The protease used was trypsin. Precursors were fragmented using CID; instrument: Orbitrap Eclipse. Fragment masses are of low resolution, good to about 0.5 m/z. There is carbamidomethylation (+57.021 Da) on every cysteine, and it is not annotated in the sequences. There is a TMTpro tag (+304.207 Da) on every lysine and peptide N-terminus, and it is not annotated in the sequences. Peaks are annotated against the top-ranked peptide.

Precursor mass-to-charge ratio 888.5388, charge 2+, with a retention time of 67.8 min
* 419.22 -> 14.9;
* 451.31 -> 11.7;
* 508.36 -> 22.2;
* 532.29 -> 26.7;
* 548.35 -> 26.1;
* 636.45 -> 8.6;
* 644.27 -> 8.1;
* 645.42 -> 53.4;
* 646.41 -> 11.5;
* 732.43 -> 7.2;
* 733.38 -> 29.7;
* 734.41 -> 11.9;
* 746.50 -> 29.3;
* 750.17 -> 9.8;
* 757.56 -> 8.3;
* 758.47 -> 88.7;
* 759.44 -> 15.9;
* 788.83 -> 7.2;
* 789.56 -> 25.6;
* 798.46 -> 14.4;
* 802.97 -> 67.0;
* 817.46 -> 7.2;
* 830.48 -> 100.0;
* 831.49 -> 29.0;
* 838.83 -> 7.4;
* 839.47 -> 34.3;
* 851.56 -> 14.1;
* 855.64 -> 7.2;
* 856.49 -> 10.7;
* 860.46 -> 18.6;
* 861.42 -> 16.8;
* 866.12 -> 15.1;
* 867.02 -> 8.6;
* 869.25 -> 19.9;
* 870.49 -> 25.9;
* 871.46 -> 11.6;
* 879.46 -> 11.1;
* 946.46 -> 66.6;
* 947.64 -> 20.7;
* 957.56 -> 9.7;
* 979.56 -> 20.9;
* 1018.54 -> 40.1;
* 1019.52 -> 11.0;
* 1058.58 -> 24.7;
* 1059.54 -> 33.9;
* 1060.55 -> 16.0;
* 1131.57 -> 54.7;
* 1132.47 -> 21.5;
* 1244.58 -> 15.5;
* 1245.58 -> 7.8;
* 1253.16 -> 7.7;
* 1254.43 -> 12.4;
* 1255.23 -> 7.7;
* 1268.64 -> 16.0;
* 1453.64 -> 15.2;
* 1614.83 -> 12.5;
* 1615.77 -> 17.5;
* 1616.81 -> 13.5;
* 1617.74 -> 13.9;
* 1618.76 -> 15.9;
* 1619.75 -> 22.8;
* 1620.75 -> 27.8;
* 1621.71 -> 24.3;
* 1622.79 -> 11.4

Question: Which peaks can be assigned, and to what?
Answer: y1 +K at 451.31, y2 +G at 508.36, y4 +GA at 636.45, y5 +P at 733.38, y6 +P at 830.48, y8 +MG at 1018.54, y9 +L at 1131.57, y10 +I at 1244.58, b1 +N at 419.22, b2 +I at 532.29, b3 +I at 645.42, b4 +L at 758.47, b6 +MG at 946.46, b10 at 1268.64, y7-NH3 at 870.49, precursor-H2O²⁺ at 879.46, b3+i at 646.41, y5+i at 734.41, b4+i at 759.44, y6+i at 831.49, b6+i at 947.64, y8+i at 1019.52, y9+i at 1132.47, y10+i at 1245.58

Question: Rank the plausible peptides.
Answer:
1) NIILMGPPGAGK: very strong

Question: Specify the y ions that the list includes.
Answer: y1, y2, y4, y5, y6, y8, y9 and y10.